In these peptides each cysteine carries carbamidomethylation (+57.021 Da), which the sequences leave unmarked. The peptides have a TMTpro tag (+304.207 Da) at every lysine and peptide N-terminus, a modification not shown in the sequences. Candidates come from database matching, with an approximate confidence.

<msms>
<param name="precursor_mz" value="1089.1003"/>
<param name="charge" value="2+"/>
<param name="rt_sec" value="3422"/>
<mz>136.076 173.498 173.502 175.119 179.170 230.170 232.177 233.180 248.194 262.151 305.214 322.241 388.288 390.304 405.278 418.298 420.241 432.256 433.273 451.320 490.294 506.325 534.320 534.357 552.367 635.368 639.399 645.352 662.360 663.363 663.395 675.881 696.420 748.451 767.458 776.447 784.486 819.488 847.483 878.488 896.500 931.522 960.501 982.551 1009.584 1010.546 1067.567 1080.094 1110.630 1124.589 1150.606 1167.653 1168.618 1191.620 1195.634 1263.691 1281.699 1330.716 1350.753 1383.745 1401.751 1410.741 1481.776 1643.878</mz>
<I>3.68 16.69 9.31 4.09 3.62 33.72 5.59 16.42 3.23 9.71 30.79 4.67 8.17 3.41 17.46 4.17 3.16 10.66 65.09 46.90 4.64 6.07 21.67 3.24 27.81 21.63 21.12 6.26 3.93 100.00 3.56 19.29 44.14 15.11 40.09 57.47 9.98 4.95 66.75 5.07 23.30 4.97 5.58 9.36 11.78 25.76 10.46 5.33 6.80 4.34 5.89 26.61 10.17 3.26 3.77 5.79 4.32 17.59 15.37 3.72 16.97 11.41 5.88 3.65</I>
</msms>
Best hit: QTEIAYGTLEAGSTK - very high, 99%
Modifications: only the fixed ones
Precursor mass error: -0.6 ppm
Explained intensity: 79%
Backbone bonds with an ion: 14 of 14
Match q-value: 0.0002
Organism: Rattus norvegicus
Measured neutral mass: 2176.186 Da
Order taken from the database: none
Peak labels: Imm-Y = 136.076, tag ion = 305.214, a1 = 405.278, b1 = 433.273, y1 = 451.320, a2 = 506.325, b2 = 534.320, y2-H2O = 534.357, y2 = 552.367, a3 = 635.368, y3 = 639.399, b3-H2O = 645.352, b3 = 663.363, y4 = 696.420, a4 = 748.451, y5 = 767.458, b4 = 776.447, a5 = 819.488, b5 = 847.483, y6-H2O = 878.488, y6 = 896.500, a6 = 982.551, y7 = 1009.584, b6 = 1010.546, b7 = 1067.567, prec-H2O²⁺ = 1080.094, y8 = 1110.630, b8-H2O = 1150.606, y9 = 1167.653, b8 = 1168.618, b9-H2O = 1263.691, b9 = 1281.699, y10 = 1330.716, y11-H2O = 1383.745, y11 = 1401.751, b10 = 1410.741, b11 = 1481.776, y13 = 1643.878

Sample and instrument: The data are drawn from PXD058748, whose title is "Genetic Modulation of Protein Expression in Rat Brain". Origin (species): Rattus norvegicus. The sample: material: whole brain. Proteolysis was carried out with trypsin. Setup: Orbitrap Fusion, HCD.